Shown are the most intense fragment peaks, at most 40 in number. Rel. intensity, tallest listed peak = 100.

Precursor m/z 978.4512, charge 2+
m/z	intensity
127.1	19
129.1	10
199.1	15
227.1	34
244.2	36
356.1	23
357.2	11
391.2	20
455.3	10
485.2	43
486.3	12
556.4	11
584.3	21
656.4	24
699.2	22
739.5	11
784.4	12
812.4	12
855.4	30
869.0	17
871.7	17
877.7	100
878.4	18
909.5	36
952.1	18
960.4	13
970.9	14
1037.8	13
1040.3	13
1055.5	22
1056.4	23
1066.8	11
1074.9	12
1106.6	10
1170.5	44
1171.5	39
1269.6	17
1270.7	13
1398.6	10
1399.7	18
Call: AMPEEEVDSLAEYTFPK
Match probability: 99%
Mods: none
Chemical formula: C87H130N18O31S
Error: +0.4 ppm
Bond coverage: 10 of 16
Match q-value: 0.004
Protein: Unconventional myosin-VIIb (Myo7b, Q99MZ6)
Protein positions: 959-975
Organism: Mus musculus
Residues whose order the peaks leave open: A1-M2, P3-E5, E12-T14, P16-K17
Ion assignments: [(129.1, "y(1)-H2O"), (227.1, "y(2)-NH3"), (244.2, "y(2)"), (391.2, "y(3)"), (485.2, "y(8)²⁺"), (784.4, "y(6)"), (855.4, "y(7)"), (877.7, "y(15)²⁺"), (960.4, "a(9)"), (1055.5, "y(9)"), (1170.5, "y(10)"), (1171.5, "y(10) M+1"), (1269.6, "y(11)"), (1270.7, "y(11) M+1"), (1398.6, "y(12)")]

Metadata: Origin (species): Mus musculus. Recorded for this sample: strain: C57BL/6; material: jejunum enterocytes. The proteins had been digested by trypsin. The experiment used HCD for fragmentation. Expect fragment mass errors of up to 0.5 m/z.